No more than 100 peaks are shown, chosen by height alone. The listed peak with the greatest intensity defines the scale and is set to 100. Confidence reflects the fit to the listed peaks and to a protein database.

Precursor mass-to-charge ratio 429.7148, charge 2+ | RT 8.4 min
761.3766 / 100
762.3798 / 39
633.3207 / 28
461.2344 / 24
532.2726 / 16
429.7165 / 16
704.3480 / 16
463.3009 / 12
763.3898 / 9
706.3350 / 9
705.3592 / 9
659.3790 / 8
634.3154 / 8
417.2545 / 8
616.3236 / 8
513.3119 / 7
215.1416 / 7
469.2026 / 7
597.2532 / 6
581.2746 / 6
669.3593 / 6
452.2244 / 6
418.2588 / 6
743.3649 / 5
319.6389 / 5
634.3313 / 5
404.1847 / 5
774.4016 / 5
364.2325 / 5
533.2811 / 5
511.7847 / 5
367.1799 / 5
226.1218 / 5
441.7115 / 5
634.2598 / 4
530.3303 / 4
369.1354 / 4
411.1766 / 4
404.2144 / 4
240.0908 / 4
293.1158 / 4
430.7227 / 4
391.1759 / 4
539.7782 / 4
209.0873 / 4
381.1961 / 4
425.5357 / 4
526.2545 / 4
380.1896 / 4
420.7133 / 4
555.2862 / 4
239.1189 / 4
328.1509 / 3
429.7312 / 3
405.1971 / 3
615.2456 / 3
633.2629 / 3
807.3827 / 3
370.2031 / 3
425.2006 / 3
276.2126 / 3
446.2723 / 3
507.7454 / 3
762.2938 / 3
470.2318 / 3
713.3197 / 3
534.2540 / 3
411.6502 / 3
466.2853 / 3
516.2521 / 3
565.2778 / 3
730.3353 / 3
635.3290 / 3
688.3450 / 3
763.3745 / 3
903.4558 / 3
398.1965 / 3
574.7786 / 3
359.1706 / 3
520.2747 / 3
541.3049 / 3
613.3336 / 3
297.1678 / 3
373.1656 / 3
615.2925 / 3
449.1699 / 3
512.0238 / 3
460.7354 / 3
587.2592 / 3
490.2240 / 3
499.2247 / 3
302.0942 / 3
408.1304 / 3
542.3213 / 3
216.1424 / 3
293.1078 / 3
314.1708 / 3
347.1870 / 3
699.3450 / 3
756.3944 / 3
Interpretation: PGATAGGAEK - near certain, 99%
Mods: none
Calculated mass: 857.4243 Da
Share of listed intensity explained: 45%
Backbone bonds with an ion: 7 of 9
Observed mass: 857.415 Da
Cleavage: one end was not made by the enzyme
Stretches of unproven order: A8-K10
Matched peaks:
b3	226.1218
y3	347.1870
b5-H2O	380.1896
y9 2+	381.1961
b5	398.1965
y4	404.2144
p-H2O 2+	420.7133
p 2+	429.7165
y5	461.2344
y6	532.2726
y6 isotope	533.2811
b8-H2O	565.2778
y7	633.3207
y8	704.3480
y9-H2O	743.3649
y9	761.3766
y9 isotope	762.3798
y9 2nd isotope	763.3898

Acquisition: Derived from Homo sapiens. Sample details: material: esophagogastric junction tissue. The digesting enzyme was trypsin. Data acquired on autoflex.